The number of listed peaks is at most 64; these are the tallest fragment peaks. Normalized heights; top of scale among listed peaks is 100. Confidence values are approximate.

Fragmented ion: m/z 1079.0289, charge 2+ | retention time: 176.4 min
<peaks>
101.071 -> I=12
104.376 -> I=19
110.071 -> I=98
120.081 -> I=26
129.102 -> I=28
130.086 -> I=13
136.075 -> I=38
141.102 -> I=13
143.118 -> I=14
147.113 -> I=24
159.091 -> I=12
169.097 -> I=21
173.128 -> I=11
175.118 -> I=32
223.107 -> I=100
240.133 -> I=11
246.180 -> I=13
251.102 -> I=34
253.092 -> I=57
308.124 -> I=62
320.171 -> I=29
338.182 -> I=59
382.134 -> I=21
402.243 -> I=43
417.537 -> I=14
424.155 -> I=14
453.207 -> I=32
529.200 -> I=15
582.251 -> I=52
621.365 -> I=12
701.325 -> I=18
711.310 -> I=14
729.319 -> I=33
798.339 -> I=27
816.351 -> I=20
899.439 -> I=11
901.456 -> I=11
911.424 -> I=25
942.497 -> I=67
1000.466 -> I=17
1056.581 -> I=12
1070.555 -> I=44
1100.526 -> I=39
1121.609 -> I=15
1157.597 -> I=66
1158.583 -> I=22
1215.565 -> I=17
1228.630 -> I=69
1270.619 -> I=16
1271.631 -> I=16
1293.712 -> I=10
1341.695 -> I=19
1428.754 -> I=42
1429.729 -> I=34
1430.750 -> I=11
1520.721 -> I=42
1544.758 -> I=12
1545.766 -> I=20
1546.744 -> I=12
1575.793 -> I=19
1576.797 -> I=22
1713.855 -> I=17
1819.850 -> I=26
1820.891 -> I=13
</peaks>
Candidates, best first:
* SLHDEFSLASGAPASGIDLNR - 99%
Mods: none; Molecular formula: C92H145N27O33; Mass error: -3.0 ppm; Intensity explained: 60%; Bond coverage: 11 of 20; Protein match: Aspartyl/glutamyl-tRNA(Asn/Gln) amidotransferase subunit B (gatB, Q7WEV0); Residues: 130-150; Neutral mass: 2156.043 Da; Stretches of unproven order: S1-H3, G11-A12, P13-D18, L19-N20
Ion assignments: imm(H) 110.071, imm(F) 120.081, int(AP-CO) 141.102, int(AP) 169.097, a2 173.128, y1 175.118, int(APA) 240.133, int(HD) 253.092, b3-H2O 320.171, b3 338.182, int(HDE) 382.134, y3 402.243, b4 453.207, int(HDEF) 529.200, b5 582.251, a6 701.325, b6-H2O 711.310, b6 729.319, b7-H2O 798.339, b7 816.351, y18-H2O++ 901.456, b8-H2O 911.424, y9 942.497, b9 1000.466, y11 1070.555, y12 1157.597, b12 1215.565, y13 1228.630, y14 1341.695, y15 1428.754, y16 1575.793, y16 isotope 1576.797, y18 1819.850

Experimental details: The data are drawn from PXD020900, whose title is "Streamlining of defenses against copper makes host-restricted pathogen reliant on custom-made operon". The sample under study is from Bordetella bronchiseptica. The sample: material: cells; medium: Stainer-Scholte medium. The digest was prepared with trypsin. The instrument used was Q Exactive.